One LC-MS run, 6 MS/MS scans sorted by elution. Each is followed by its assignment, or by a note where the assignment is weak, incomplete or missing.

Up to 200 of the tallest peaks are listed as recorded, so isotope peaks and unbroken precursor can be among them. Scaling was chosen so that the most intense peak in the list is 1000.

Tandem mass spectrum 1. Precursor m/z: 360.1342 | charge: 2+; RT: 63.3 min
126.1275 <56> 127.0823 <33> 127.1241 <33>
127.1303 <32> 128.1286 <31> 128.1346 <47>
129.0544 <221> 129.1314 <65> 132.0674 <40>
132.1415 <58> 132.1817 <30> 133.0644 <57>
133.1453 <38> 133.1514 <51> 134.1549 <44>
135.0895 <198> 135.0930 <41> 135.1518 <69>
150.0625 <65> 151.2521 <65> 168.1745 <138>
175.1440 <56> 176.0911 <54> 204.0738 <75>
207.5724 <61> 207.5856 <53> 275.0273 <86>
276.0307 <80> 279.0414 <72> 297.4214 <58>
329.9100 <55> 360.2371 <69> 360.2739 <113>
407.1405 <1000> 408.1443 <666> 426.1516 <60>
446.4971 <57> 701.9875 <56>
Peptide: no reliable match

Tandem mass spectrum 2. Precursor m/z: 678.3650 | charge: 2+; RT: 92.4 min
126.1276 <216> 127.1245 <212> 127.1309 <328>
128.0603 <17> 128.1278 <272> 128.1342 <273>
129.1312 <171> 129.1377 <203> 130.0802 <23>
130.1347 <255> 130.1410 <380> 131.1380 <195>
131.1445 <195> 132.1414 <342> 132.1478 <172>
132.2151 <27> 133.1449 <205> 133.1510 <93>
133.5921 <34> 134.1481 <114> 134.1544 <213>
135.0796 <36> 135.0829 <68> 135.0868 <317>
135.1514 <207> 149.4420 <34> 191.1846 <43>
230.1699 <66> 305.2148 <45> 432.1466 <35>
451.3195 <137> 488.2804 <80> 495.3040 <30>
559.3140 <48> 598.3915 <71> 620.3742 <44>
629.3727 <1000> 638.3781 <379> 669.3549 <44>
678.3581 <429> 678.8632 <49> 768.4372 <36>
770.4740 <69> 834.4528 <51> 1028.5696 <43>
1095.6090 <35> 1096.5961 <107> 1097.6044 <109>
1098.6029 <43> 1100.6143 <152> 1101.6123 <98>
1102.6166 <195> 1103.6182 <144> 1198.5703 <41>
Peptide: no reliable match

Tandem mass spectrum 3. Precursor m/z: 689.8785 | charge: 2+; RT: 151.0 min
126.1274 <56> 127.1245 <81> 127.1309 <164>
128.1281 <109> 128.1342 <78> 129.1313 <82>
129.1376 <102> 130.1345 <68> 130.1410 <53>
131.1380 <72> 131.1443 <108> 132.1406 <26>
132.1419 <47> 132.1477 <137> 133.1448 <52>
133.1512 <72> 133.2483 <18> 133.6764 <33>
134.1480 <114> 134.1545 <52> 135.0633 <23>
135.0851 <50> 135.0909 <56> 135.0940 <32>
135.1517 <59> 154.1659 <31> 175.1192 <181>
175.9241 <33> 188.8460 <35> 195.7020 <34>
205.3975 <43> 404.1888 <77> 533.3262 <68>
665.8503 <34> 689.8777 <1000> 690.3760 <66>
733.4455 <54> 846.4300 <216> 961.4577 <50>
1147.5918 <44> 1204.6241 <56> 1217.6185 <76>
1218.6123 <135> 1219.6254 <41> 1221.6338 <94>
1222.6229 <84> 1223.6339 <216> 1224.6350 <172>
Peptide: [TMTpro]-IDSLLENDR
Reliability: 0.90
PTMs: a TMTpro tag on the N-terminus | Bonds covered: 5 of 8 | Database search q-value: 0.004 | Source protein: Clusterin (CLU, P10909)
Fragment assignments: 689.8777: precursor^2, 846.4300: y7, 175.1192: y1, 127.1309: tag reporter, 132.1477: tag reporter, 134.1480: tag reporter, 128.1281: tag reporter, 131.1443: tag reporter, 129.1376: tag reporter, 129.1313: tag reporter, 127.1245: tag reporter, 128.1342: tag reporter, 404.1888: y3, 133.1512: tag reporter, 131.1380: tag reporter, 533.3262: b2, 130.1345: tag reporter, 690.3760: precursor^2 13C, 135.1517: tag reporter, 126.1274: tag reporter, 733.4455: b4, 130.1410: tag reporter, 134.1545: tag reporter, 133.1448: tag reporter, 961.4577: y8, 132.1419: tag reporter, 132.1406: tag reporter

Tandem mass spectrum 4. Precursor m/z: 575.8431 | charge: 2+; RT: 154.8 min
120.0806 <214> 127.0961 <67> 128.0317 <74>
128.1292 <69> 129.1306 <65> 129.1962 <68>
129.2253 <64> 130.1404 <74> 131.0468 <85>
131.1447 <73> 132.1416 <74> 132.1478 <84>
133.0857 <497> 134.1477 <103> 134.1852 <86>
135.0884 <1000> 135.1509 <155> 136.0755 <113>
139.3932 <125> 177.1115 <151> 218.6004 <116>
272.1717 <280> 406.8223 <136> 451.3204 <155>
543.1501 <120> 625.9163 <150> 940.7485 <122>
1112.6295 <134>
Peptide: unidentified

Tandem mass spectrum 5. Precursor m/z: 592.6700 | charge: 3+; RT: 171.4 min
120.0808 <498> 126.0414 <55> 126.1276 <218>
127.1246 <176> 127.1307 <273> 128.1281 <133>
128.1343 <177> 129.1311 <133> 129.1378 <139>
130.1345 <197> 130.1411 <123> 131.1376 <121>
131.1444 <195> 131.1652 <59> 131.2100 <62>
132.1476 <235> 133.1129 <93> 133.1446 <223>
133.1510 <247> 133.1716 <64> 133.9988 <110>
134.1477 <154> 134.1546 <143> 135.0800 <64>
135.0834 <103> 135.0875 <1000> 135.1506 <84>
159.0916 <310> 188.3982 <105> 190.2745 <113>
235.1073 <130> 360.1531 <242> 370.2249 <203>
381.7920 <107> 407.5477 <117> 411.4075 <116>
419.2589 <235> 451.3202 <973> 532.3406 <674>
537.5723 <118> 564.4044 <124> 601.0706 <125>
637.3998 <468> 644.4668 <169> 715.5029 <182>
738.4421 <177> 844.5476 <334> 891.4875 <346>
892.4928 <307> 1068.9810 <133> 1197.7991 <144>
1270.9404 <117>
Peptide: [TMTpro]-NLPFDFTWK[TMTpro]
Reliability: 0.95
PTMs: a TMTpro tag on the N-terminus and a TMTpro tag on K9 | Bonds covered: 6 of 8 | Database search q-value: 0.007 | Source protein: Heterogeneous nuclear ribonucleoprotein M (HNRNPM, P52272)
Fragment assignments: 451.3202: y1, 532.3406: b2, 120.0808: imm F, 637.3998: y2, 891.4875: b5, 159.0916: imm W, 892.4928: b5 13C, 127.1307: tag reporter, 133.1510: tag reporter, 360.1531: internal-PFD, 132.1476: tag reporter, 419.2589: b1, 133.1446: tag reporter, 126.1276: tag reporter, 130.1345: tag reporter, 131.1444: tag reporter, 738.4421: y3, 128.1343: tag reporter, 127.1246: tag reporter, 134.1477: tag reporter, 134.1546: tag reporter, 129.1378: tag reporter, 128.1281: tag reporter, 129.1311: tag reporter, 130.1411: tag reporter, 131.1376: tag reporter, 135.1506: tag reporter

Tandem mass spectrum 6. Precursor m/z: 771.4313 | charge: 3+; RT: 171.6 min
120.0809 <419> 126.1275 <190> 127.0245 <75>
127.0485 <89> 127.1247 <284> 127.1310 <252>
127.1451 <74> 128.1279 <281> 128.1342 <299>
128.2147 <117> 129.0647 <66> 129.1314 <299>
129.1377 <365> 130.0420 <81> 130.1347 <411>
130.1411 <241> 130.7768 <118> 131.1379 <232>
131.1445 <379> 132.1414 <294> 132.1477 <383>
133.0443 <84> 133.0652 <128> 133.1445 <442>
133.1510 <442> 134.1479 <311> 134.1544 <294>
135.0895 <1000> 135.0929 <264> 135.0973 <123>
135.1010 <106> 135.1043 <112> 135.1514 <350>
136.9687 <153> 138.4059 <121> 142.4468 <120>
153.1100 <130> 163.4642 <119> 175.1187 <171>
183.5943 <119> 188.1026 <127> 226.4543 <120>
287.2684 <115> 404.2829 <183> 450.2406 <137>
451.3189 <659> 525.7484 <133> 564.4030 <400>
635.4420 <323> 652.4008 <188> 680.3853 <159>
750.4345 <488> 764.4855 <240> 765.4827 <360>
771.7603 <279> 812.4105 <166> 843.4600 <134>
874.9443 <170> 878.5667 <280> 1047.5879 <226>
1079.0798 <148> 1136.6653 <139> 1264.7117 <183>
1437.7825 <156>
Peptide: [TMTpro]-IFSIIAEGEM[Oxidation]HEAIK[TMTpro]
Reliability: 0.98
PTMs: a TMTpro tag on the N-terminus, oxidation on M10 and a TMTpro tag on K15 | Bonds covered: 8 of 14 | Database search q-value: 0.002 | Source protein: Importin-5 (IPO5, O00410)
Fragment assignments: 451.3189: y1, 133.1445: tag reporter, 133.1510: tag reporter, 120.0809: imm F, 130.1347: tag reporter, 564.4030: y2, 132.1477: tag reporter, 131.1445: tag reporter, 129.1377: tag reporter, 765.4827: b4, 135.1514: tag reporter, 635.4420: y3, 134.1479: tag reporter, 129.1314: tag reporter, 128.1342: tag reporter, 134.1544: tag reporter, 132.1414: tag reporter, 127.1247: tag reporter, 128.1279: tag reporter, 878.5667: b5, 127.1310: tag reporter, 130.1411: tag reporter, 764.4855: y4, 131.1379: tag reporter, 126.1275: tag reporter, 652.4008: b3, 1264.7117: b9, 874.9443: b13^2

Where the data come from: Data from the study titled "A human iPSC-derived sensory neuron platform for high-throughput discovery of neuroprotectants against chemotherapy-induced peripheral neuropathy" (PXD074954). The sample was taken from Homo sapiens. SDS lysis, reduction/alkylation, methanol/chloroform precipitation, Lys-C/trypsin digestion, Fe-NTA phosphopeptide enrichment, TMTpro 18plex labelling, high-pH reversed-phase fractionation into 24 fractions, LC-MS/MS on Orbitrap Ascend. Digestion: trypsin. Precursors were fragmented using HCD; instrument: Orbitrap Ascend.